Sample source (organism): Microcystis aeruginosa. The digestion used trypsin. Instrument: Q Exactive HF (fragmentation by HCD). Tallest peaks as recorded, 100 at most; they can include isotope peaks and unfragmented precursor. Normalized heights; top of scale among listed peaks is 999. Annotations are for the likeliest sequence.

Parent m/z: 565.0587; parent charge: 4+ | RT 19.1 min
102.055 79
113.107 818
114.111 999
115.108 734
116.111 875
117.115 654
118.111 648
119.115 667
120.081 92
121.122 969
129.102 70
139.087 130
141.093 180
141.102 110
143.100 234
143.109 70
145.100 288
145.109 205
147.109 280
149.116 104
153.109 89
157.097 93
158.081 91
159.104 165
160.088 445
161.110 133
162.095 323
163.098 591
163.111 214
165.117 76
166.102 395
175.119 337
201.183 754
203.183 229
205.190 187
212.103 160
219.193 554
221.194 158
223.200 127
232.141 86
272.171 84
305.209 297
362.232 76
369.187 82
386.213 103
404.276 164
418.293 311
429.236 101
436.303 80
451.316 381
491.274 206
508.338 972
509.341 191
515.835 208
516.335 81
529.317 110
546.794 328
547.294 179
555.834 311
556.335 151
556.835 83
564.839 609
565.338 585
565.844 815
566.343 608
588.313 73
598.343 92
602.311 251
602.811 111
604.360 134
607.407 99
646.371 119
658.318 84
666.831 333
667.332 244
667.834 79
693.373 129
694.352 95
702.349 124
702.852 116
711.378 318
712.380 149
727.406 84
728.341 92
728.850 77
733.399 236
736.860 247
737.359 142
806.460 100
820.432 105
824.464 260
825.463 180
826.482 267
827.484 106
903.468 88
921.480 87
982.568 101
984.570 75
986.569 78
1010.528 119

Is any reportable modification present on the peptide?
Yes, it is modified: an iTRAQ 8-plex tag on the N-terminus and an iTRAQ 8-plex tag on K17.

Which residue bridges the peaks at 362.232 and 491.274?
They sit 129.042 apart, and that matches glutamate (E) (residue mass 129.043).

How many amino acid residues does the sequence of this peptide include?
Residue count: 17.

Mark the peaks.
- y(1) +K[+304.2054], 451.316
- y(2) +G, 508.338
- y(3) +V, 607.407
- b(1) +[+304.2054]-G, 362.232
- b(2) +E, 491.274
- b(3) +L, 604.360
- b(4) +E, 733.399
- b(5) +S, 820.432
- b(6) +T, 921.480
- b(6)-H2O, 903.468
- imm E, 102.055
- tag ion, 305.209
- tag reporter, 113.107
- tag reporter, 114.111
- tag reporter, 115.108
- tag reporter, 116.111
- tag reporter, 117.115
- tag reporter, 118.111
- tag reporter, 119.115
- tag reporter, 121.122
- y(2) isotope, 509.341

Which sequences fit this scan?
#1 [+304.2054]-GELESTATQEASAAVGK[+304.2054] (almost certain)

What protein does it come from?
Large ribosomal subunit protein uL18 (rplR, B0JHY8), residues 63 to 79.

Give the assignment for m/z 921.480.
m/z 921.480 represents b(6), namely the first 6 residues (GELEST), charge 1+.

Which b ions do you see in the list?
b1, b2, b3, b4, b5 and b6.